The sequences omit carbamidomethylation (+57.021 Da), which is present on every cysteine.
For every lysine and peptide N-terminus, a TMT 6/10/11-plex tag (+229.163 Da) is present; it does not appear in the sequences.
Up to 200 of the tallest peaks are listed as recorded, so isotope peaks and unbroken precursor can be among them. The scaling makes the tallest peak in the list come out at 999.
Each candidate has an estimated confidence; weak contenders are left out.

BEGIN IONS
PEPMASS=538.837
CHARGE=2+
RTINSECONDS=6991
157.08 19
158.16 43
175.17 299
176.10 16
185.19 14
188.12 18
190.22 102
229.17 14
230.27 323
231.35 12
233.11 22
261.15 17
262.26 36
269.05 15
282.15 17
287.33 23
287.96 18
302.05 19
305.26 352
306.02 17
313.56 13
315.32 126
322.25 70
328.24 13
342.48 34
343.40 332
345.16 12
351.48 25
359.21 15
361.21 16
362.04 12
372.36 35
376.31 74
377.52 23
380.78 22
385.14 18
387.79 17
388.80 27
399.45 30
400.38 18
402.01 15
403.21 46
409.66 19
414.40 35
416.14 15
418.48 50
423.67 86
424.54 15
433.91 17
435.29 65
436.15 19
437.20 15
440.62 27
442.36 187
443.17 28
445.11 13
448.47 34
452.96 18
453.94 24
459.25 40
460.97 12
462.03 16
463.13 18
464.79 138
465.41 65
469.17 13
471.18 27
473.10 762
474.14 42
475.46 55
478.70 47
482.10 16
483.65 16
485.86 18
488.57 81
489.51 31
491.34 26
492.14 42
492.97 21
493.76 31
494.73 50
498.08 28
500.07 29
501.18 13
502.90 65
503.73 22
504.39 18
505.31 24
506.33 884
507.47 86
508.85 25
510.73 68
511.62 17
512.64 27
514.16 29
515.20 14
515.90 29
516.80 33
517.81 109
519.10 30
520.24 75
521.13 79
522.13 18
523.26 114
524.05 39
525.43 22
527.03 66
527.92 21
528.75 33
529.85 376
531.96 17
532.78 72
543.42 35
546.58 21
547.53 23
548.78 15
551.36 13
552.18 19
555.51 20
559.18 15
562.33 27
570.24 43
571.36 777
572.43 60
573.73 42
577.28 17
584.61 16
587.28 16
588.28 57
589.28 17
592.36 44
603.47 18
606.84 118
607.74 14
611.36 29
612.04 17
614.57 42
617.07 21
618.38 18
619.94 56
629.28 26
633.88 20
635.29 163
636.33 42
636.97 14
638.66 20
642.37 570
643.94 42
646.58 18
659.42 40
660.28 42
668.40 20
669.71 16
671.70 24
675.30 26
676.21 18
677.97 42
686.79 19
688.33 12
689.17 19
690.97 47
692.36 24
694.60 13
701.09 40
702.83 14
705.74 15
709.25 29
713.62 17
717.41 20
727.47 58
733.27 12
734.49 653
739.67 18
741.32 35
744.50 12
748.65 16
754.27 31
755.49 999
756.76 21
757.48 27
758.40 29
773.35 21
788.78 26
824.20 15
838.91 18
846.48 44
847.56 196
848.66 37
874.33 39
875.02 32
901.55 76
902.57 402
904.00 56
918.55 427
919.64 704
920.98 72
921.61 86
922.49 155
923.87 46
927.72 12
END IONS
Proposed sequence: LVEALFR - 99%
Mods: only the fixed ones | Share of listed intensity explained: 43% | From protein: Calpain-type cysteine protease ADL1 (PAPYR_1190, A0ABQ8USC0) | Position in protein: 1585-1591 | Protein's organism: Paratrimastix pyriformis | Precursor neutral mass: 1075.659 Da
Annotation: 175.17 = y1 | 315.32 = a1 | 322.25 = y2 | 343.40 = b1 | 414.40 = a2 | 435.29 = y3 | 436.15 = y3 isotope | 442.36 = b2 | 443.17 = b2 isotope | 506.33 = y4 | 507.47 = y4 isotope | 529.85 = parent-H2O++ | 543.42 = a3 | 571.36 = b3 | 572.43 = b3 isotope | 635.29 = y5 | 636.33 = y5 isotope | 642.37 = b4 | 734.49 = y6 | 755.49 = b5 | 902.57 = b6

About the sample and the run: The biological material was derived from Paratrimastix pyriformis. The sample: material: cells; tmt channels: differential centrifugation subcellular fractions (LOPIT). Peptides were produced with trypsin as the protease. Mass spectrometer Orbitrap Fusion, fragmentation CID. Low-resolution MS/MS; allow 0.5 m/z on fragment masses.